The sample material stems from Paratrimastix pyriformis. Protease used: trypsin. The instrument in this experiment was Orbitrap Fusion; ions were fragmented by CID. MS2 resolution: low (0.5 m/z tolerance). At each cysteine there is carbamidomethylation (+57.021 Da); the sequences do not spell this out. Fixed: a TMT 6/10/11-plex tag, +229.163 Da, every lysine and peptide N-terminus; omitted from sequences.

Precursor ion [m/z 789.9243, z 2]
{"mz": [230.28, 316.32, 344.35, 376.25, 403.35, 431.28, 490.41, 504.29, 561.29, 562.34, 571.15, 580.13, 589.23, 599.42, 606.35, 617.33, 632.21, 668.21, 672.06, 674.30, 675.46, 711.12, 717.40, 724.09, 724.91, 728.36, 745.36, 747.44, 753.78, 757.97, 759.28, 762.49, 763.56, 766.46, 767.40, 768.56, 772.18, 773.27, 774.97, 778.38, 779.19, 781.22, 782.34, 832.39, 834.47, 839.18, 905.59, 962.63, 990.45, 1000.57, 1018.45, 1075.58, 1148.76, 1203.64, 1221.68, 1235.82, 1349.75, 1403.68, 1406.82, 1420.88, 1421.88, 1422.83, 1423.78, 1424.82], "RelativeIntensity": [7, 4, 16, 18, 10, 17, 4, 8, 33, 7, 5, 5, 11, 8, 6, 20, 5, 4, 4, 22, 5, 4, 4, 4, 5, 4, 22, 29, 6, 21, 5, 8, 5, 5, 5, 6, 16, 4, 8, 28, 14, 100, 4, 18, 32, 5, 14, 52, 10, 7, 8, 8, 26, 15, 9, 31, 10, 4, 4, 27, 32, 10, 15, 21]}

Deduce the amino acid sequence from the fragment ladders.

The neutral mass calculated from the precursor m/z 789.9243 and charge 2+ is 1577.834 Da.

Starting from water plus a proton (19.018), the y series reads from the C-terminus:
y1 376.25: +357.23 = K(+229.16)
y2 504.29: +128.04 = Q
y3 561.29: +57.00 = G
y4 747.44: +186.15 = W
y5 834.47: +87.03 = S
y6 905.59: +71.12 = A
y7 962.63: +57.04 = G
y8 1148.76: +186.13 = W
y9 1235.82: +87.06 = S
Remainder from the last y ion to MH+: 343.02 = N with the terminal +229.16

The b-ion series, read from the N-terminus, with a start of 1.007 (one proton):
b1 344.35: +343.34 = N with the terminal +229.16
b2 431.28: +86.93 = S
b3 617.33: +186.05 = W
b4 674.30: +56.97 = G
b5 745.36: +71.06 = A
b6 832.39: +87.03 = S
b7 1018.45: +186.06 = W
b8 1075.58: +57.13 = G
b9 1203.64: +128.06 = Q
Going from the last b ion to the whole peptide (MH+ minus water): 357.19 = K(+229.16)

Matched to NSWGASWGQK, 1577.836 Da calc.

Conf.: 0.99
Assignments: y1 376.25, y2 504.29, y3 561.29, y4 747.44, y5 834.47, y6 905.59, y7 962.63, y8 1148.76, y9 1235.82, b1 344.35, b2 431.28, b3 617.33, b4 674.30, b5 745.36, b6 832.39, b7 1018.45, b8 1075.58, b9 1203.64, b3-H2O 599.42, b5-NH3 728.36, b7-H2O 1000.57, a1 316.32, a2 403.35, a3 589.23, a5 717.40, a7 990.45, precursor-H2O++ 781.22, y3 M+1 562.34, b4 M+1 675.46